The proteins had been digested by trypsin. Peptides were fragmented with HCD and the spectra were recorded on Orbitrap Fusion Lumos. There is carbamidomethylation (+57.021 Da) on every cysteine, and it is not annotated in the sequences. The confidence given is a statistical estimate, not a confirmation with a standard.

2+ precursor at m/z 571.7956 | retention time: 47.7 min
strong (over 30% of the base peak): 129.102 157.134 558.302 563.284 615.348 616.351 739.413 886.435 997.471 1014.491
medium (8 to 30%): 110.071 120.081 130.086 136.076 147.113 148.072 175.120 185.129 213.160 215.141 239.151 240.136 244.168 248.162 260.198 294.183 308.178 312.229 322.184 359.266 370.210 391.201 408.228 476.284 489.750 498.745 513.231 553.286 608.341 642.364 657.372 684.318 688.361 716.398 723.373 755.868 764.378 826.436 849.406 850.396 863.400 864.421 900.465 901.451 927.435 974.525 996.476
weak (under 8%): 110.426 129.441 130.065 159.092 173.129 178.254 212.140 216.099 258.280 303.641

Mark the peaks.
y7 = 886.435; y1-H2O = 129.102; y8 = 1014.491; y8-NH3 = 997.471; p-NH3++ = 563.284; y1 = 147.113; y2 = 294.183; y3 = 408.228; b2-NH3 = 240.136; y6 = 723.373; y5 = 608.341; b7 = 849.406; Y immonium = 136.076; y3-NH3 = 391.201; b8 = 996.476; F immonium = 120.081; b8++ = 498.745; b2-H2O = 239.151; y1-NH3 = 130.086

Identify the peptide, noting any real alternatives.
KQYDSINFK (0.99)